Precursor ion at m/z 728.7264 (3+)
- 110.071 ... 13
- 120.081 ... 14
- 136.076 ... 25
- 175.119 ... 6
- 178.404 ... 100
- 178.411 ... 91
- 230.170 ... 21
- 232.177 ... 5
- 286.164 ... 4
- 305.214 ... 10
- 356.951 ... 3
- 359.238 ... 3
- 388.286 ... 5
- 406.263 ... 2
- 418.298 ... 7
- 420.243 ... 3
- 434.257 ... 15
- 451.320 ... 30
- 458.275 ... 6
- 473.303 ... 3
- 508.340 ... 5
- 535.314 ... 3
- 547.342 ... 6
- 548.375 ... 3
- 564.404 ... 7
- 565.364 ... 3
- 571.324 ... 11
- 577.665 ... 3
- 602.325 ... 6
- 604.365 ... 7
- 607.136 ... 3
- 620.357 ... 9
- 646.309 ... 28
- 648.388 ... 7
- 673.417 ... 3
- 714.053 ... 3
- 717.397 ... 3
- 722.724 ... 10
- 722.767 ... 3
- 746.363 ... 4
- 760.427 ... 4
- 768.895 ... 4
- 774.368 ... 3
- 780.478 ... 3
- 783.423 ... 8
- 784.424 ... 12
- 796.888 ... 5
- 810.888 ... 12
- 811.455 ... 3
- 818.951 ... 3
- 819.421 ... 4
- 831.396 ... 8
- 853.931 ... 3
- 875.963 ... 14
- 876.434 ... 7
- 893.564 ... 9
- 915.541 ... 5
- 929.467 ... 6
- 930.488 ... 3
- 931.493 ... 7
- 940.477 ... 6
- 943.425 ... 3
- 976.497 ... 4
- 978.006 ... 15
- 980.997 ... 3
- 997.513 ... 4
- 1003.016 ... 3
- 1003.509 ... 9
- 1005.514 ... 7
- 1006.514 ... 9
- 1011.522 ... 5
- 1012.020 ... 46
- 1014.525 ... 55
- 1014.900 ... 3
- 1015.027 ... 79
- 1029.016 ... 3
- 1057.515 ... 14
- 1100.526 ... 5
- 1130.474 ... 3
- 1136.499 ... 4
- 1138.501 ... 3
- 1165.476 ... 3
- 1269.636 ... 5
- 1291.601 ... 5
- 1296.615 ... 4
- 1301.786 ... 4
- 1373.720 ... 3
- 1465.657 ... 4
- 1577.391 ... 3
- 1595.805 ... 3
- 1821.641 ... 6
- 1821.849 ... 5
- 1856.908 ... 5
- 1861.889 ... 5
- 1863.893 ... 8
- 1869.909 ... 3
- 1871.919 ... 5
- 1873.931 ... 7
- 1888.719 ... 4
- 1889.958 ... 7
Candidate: (+304.21)-ELTYQNTDLSEIK(+304.21), carrying a sodium ion in place of a proton (+21.982 Da) at an undetermined site
Confidence: 0.40
Competing matches: n/a
Neutral mass: 2183.157 Da
Annotated peaks: 136.076 -> immonium Y, 305.214 -> whole tag, 406.263 -> a1, 434.257 -> b1, 451.320 -> y1, 547.342 -> b2, 564.404 -> y2, 648.388 -> b3, 722.724 -> p-H2O³⁺, 768.895 -> y10²⁺, 780.478 -> y4, 811.455 -> b4, 819.421 -> y11²⁺, 875.963 -> y12²⁺, 893.564 -> y5, 1291.601 -> b8, 1373.720 -> y9

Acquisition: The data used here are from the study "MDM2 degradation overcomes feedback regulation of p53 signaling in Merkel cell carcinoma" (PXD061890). The sample material stems from Homo sapiens. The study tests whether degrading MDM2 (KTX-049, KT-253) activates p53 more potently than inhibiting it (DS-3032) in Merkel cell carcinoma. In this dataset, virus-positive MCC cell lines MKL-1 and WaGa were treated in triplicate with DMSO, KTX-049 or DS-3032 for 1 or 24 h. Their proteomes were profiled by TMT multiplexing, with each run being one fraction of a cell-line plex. Cells lysed in 8 M urea/EPPS, reduced (TCEP), alkylated (iodoacetamide), methanol-chloroform precipitated, trypsin digested, TMT labelled and fractionated; analysed on Orbitrap Fusion Lumos. The enzyme used for digestion was trypsin. Instrument used: Orbitrap Fusion Lumos. Fragmentation used: HCD.